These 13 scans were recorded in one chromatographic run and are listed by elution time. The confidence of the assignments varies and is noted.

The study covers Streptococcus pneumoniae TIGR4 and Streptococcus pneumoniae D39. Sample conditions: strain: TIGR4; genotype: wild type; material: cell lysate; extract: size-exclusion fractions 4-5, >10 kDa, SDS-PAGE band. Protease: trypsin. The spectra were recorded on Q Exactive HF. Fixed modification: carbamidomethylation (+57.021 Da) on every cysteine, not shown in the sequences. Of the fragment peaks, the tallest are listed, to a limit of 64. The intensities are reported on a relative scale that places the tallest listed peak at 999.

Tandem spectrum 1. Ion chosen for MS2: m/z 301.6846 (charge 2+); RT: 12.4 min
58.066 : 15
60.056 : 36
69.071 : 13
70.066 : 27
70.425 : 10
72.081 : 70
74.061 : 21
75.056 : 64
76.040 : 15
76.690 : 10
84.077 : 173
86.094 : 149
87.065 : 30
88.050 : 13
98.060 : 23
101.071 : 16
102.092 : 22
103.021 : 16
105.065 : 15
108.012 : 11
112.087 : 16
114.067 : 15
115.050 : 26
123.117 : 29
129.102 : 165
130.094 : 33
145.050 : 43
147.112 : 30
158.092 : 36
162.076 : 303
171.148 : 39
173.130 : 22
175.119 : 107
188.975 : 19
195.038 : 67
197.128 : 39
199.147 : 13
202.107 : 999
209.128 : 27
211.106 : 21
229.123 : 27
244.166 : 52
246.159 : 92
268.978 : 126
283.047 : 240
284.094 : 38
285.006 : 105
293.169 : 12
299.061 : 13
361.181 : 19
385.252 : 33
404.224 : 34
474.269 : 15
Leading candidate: unidentified

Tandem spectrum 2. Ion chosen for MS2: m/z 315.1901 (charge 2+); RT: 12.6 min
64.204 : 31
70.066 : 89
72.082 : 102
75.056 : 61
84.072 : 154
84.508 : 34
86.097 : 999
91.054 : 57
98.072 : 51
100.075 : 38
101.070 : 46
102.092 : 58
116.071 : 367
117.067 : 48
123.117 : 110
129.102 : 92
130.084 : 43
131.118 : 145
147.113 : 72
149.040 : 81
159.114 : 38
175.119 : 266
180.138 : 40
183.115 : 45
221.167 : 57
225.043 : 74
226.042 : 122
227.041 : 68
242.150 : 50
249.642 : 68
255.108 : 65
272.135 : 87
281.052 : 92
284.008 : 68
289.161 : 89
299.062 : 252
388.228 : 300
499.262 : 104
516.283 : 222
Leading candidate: no confident match

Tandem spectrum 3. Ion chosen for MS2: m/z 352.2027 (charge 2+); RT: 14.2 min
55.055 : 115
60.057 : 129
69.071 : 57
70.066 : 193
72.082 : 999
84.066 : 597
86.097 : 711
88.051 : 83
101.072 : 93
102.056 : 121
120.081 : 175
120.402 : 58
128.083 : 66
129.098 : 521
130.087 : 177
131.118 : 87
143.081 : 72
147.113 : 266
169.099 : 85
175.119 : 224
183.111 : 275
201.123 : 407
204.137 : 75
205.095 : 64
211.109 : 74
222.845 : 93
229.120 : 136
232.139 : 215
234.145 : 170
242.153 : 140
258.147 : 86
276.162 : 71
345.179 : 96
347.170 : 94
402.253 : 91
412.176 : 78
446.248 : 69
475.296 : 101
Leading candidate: not identified

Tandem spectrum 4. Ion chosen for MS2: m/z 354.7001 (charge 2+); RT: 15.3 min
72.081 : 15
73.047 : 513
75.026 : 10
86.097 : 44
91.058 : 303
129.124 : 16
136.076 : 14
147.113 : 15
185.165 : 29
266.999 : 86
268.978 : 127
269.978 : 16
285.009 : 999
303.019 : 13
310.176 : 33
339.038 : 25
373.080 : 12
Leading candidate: unknown

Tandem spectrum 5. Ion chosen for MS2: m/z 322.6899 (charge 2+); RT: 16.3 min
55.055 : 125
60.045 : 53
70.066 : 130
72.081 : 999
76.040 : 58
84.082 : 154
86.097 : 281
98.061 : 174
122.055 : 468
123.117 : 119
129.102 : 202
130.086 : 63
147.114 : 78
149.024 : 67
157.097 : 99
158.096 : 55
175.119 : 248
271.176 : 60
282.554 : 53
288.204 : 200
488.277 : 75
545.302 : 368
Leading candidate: unknown

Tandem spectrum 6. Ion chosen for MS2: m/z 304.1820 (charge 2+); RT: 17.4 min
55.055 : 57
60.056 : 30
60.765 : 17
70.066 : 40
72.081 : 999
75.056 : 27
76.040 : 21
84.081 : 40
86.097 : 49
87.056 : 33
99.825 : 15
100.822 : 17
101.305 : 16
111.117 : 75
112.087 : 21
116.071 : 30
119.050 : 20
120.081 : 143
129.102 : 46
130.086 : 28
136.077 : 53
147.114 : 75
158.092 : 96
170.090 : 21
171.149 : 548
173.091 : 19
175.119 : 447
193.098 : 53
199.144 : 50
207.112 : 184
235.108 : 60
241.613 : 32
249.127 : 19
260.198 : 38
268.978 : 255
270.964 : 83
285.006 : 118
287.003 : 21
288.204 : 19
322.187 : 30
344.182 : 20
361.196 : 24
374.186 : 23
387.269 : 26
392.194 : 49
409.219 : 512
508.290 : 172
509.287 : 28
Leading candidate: unidentified

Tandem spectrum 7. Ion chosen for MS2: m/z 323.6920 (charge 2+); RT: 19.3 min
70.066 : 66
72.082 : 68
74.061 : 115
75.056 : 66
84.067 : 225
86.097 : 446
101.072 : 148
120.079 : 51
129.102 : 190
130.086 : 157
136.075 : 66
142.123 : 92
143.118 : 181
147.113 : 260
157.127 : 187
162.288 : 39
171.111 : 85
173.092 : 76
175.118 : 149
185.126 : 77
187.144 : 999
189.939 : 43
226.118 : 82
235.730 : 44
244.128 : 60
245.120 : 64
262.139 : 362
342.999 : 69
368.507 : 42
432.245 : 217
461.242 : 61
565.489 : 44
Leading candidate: unidentified

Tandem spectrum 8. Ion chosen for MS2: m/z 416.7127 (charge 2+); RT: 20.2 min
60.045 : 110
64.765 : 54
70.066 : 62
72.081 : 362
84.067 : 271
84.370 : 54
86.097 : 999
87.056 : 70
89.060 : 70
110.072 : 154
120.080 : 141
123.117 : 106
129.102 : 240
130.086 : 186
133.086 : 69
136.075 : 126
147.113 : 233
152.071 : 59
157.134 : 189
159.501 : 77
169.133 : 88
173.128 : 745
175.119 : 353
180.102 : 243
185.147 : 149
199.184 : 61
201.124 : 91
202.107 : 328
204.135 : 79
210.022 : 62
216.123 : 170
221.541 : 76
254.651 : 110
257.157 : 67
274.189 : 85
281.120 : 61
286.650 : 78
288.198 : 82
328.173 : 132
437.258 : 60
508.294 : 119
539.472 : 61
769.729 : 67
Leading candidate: not identified

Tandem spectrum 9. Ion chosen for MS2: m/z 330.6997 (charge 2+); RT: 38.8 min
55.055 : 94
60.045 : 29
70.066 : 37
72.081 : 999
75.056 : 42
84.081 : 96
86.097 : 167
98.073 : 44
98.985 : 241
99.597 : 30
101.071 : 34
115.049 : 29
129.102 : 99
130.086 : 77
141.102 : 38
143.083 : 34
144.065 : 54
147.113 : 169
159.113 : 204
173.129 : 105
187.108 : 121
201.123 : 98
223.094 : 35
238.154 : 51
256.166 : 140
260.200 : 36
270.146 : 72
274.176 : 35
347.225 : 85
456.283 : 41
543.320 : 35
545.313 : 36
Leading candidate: no reliable match

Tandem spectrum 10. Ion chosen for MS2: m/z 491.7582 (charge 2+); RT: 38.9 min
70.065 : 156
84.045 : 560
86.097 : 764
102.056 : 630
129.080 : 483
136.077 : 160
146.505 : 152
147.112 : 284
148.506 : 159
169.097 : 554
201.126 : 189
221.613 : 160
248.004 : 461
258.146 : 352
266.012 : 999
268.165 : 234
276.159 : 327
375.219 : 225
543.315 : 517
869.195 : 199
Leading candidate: no reliable match

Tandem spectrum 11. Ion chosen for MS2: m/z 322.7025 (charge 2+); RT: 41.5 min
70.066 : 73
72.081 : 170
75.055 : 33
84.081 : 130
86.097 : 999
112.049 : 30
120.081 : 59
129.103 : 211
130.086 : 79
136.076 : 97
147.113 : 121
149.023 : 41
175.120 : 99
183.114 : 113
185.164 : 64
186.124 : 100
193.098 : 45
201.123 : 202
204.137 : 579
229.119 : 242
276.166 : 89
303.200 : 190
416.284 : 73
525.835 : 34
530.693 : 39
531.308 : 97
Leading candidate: none found

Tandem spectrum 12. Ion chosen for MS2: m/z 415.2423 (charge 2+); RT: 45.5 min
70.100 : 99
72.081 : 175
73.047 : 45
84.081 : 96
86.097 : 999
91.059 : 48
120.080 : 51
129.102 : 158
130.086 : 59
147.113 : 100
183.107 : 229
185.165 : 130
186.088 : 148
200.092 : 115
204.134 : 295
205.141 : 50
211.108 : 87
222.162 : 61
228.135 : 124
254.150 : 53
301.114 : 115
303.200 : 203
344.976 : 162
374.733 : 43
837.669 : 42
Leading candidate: LNADIVGK (75%)
Fragment ions: 147.113 (y1 +K) | 204.134 (y2 +G) | 303.200 (y3 +V) | 228.135 (b2 +LN) | 129.102 (y1-H2O) | 130.086 (y1-NH3) | 211.108 (b2-NH3) | 186.088 (int. NA) | 301.114 (int. NAD) | 72.081 (imm V) | 84.081 (imm K-NH3) | 86.097 (imm L/I)

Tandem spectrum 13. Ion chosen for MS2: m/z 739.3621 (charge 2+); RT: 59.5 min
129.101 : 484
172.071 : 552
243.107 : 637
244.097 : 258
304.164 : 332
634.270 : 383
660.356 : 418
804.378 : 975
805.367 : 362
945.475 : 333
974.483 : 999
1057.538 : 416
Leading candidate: GNALM(ox)GIGIGSGEER selected as M+1 (90%)
Modified residues: oxidation on M5 | Calculated monoisotopic mass: 1475.7038 Da | Intensity explained: 58%
Fragment ions: 634.270 (y6) | 804.378 (y8 +GI) | 974.483 (y10 +GI) | 172.071 (b2 +GN) | 243.107 (b3 +A)